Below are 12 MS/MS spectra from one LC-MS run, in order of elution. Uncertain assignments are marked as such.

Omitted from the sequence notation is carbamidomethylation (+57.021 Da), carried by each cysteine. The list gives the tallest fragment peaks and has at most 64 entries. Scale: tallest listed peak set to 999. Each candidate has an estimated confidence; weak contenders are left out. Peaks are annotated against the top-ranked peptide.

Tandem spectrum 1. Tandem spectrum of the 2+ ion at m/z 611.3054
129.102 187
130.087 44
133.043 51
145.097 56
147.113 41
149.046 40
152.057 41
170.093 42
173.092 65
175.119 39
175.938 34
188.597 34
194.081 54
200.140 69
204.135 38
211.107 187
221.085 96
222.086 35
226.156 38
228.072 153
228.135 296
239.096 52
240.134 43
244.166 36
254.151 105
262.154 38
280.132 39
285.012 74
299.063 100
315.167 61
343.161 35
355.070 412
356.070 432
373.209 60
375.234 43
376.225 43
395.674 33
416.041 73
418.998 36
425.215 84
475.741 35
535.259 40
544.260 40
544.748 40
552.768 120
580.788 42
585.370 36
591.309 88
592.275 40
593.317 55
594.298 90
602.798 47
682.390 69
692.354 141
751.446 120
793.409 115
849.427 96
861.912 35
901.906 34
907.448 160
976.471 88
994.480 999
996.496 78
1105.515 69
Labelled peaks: 175.119 is y1 +R | 262.154 is y2 +S | 375.234 is y3 +L | 591.309 is y5 +SE | 692.354 is y6 +T | 793.409 is y7 +T | 907.448 is y8 +N | 994.480 is y9 +S | 228.135 is b2 +VQ | 315.167 is b3 +S | 976.471 is y9-18 | 1105.515 is y10-17 | 552.768 is y10-18^2 | 211.107 is b2-17 | 200.140 is a2 | 602.798 is precursor-17^2
Rank 1: VQSNTTSELSR (almost certain, 99%)

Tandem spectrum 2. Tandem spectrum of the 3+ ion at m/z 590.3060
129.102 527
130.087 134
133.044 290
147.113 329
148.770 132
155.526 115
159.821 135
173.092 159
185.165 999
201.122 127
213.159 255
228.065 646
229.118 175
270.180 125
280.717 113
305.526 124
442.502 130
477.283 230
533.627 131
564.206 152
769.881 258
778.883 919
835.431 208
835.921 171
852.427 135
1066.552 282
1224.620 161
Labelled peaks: 147.113 is y1 +K | 477.283 is y4 +SSR | 1066.552 is y10 | 1224.620 is y12 +SA | 778.883 is y16^2 | 835.431 is y17^2 +L | 213.159 is b2 +VL | 270.180 is b3 +G | 129.102 is y1-18 | 130.087 is y1-17 | 769.881 is y16-18^2 | 185.165 is a2 | 173.092 is int AT
Rank 1: VLGSSTSATNSTSVSSRK (highly likely, 90%)

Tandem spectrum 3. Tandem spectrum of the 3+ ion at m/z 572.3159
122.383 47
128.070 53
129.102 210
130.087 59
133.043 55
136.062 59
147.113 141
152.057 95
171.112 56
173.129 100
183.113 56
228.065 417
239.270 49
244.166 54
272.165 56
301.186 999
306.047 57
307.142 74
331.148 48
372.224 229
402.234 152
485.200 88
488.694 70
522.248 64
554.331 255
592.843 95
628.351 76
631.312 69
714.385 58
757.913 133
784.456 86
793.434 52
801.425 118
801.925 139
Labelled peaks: 147.113 is y1 +K | 372.224 is y3 +PQ | 784.456 is y7 | 592.843 is y11^2 | 628.351 is y12^2 +A | 714.385 is y14^2 +AT | 757.913 is y15^2 +S | 801.425 is y16^2 +S | 129.102 is y1-18 | 130.087 is y1-17 | 183.113 is b2-18 | 173.129 is a2 | 801.925 is y16^2+i
Rank 1: ISSATASGQKPTTLPQK (almost certain, 99%)

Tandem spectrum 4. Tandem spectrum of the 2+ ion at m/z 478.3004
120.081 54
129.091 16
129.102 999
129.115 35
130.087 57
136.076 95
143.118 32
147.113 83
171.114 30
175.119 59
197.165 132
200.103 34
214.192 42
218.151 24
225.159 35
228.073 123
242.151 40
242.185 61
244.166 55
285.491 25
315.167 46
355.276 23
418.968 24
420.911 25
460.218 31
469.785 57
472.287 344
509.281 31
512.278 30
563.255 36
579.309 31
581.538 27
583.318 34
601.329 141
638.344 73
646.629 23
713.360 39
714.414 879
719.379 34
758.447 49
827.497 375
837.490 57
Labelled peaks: 175.119 is y1 +R | 601.329 is y5 | 714.414 is y6 +L | 827.497 is y7 +I | 242.185 is b2 +KI | 355.276 is b3 +L | 583.318 is y5-18 | 225.159 is b2-17 | 214.192 is a2 | 469.785 is precursor-17^2 | 129.115 is imm R
Rank 1: KILLSPER (highly likely, 90%)

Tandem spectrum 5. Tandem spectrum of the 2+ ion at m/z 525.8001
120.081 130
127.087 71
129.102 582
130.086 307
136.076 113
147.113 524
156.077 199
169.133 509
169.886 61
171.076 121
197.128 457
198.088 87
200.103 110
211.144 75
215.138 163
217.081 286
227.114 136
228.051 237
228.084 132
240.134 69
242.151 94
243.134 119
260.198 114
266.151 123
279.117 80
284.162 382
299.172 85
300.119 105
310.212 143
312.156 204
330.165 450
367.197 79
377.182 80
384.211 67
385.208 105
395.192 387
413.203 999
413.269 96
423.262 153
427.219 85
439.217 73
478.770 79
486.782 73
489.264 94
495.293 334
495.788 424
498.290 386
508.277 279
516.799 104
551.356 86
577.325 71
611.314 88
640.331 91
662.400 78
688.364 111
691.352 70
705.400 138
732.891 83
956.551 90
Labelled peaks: nothing assigned
Rank 1: no reliable match

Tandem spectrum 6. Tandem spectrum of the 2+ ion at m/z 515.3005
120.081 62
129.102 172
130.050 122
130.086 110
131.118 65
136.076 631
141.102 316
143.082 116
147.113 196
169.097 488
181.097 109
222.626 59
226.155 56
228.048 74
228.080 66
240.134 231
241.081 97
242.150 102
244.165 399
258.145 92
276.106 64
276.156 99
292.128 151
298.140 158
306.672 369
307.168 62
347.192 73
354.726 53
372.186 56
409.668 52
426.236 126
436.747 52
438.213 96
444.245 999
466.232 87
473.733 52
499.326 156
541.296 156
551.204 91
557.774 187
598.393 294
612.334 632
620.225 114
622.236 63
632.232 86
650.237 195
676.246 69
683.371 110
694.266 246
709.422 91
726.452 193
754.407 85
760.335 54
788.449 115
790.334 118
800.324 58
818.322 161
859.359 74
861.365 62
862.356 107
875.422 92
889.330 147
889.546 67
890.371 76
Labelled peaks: 147.113 is y1 +K | 276.156 is y2 +E | 347.192 is y3 +A | 788.449 is y7 | 242.150 is b2 +QL | 129.102 is y1-18 | 130.086 is y1-17 | 258.145 is y2-18
Rank 1: QLQISIAEK (highly likely, 90%)

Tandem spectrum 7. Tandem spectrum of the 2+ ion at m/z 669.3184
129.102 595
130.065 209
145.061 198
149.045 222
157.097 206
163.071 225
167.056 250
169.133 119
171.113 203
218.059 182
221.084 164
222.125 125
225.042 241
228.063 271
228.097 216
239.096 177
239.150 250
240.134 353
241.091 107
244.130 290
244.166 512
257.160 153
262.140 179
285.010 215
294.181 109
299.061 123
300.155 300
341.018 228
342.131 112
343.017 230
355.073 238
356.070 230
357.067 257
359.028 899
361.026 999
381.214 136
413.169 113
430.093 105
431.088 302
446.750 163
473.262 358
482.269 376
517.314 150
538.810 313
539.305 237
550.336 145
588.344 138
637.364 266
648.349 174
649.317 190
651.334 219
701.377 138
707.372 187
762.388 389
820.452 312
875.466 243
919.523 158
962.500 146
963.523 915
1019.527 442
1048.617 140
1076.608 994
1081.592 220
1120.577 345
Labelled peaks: 517.314 is y4 | 648.349 is y5 +M | 762.388 is y6 +N | 875.466 is y7 +L | 962.500 is y8 +S | 1019.527 is y9 +G | 1120.577 is y10 +T | 218.059 is b2 +GC
Rank 1: GCTGSLNMTLQR (highly likely, 90%)

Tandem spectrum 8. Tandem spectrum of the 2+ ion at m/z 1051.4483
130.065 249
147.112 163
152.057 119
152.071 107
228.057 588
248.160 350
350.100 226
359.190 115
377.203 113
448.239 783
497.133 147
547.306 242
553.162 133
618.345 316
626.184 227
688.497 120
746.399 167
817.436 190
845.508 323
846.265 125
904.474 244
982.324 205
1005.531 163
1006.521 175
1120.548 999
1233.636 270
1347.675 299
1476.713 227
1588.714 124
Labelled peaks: 147.112 is y1 +K | 248.160 is y2 +T | 377.203 is y3 +E | 448.239 is y4 +A | 547.306 is y5 +V | 618.345 is y6 +A | 746.399 is y7 +Q | 817.436 is y8 +A | 904.474 is y9 +S | 1005.531 is y10 +T | 1120.548 is y11 +D | 1233.636 is y12 +I | 1347.675 is y13 +N | 1476.713 is y14 +E | 350.100 is b3 +SDM(+15.99) | 497.133 is b4 +M(+15.99) | 626.184 is b5 +E | 359.190 is y3-18 | 1588.714 is y15-17 | 553.162 is int M(+15.99)M(+15.99)EE
Rank 1: SDM(+15.99)M(+15.99)EENIDTSAQAVAETK (almost certain, 99%)

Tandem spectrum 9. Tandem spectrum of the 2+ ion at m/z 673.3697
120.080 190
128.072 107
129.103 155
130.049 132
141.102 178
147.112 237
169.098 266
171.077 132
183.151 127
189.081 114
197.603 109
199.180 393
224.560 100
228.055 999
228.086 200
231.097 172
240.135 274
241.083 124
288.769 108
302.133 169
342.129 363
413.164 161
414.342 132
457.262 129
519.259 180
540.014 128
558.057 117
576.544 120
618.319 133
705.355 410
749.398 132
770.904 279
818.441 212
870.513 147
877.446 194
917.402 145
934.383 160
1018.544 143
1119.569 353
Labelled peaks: 519.259 is y4 | 618.319 is y5 +V | 705.355 is y6 +S | 818.441 is y7 +L | 1119.569 is y10 +TEA | 457.262 is b4 | 199.180 is a2 | 302.133 is int TEA
Rank 1: LITEALSVSQER (almost certain, 99%)

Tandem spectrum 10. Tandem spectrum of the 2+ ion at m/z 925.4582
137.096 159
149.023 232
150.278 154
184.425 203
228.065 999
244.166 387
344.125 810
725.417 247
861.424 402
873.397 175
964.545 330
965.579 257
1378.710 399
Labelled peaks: 244.166 is y2 +PK | 725.417 is y7 | 964.545 is y10 +PAA | 1378.710 is y14 | 861.424 is y17^2 +PMD | 344.125 is int PMD
Rank 1: GAPMDPTESPAAPEAALPK (highly likely, 90%)

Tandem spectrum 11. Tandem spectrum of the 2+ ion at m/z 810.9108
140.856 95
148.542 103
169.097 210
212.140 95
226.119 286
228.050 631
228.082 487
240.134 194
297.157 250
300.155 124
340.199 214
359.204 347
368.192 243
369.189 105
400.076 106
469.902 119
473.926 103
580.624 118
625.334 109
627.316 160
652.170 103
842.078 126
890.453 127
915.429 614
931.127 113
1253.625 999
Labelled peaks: 359.204 is y3 +PSR | 915.429 is y8 | 1253.625 is y12 | 627.316 is y12^2 | 226.119 is b3 +GAP | 297.157 is b4 +A | 368.192 is b5 +A | 340.199 is a5 | 169.097 is int AP | 240.134 is int APA
Rank 1: GAPAAPGALPALCDPSR (highly likely, 90%)

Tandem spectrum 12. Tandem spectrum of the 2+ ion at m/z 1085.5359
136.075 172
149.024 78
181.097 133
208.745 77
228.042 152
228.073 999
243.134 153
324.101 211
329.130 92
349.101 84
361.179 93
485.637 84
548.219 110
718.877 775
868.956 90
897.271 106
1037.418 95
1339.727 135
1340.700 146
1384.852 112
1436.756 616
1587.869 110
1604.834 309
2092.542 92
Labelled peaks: 361.179 is y3 +GER | 1436.756 is y13 | 718.877 is y13^2 | 1604.834 is y15 +PA | 243.134 is b2 +EI | 548.219 is b4-18 | 324.101 is int YC | 329.130 is int CPA | 136.075 is imm Y
Rank 1: EIYCPAPPQIDNGIIQGER (about even, 60%)

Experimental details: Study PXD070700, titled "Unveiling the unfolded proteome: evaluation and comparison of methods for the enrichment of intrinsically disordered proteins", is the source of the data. The sample was taken from Homo sapiens. The study evaluates pre-fractionation methods for enriching intrinsically disordered proteins, which resist aggregation under harsh conditions. MDA-MB-231 breast cancer cells were extracted with perchloric acid (or heat) and compared with a total protein extract by label-free proteomics. Sample conditions: strain: MDA-MB-231; material: cells; health: breast adenocarcinoma; medium: DMEM with 10% fetal bovine serum; extract: perchloric acid extraction (5%). Peptides were generated by digestion with trypsin. Recorded with HCD fragmentation (instrument: Orbitrap Exploris 240).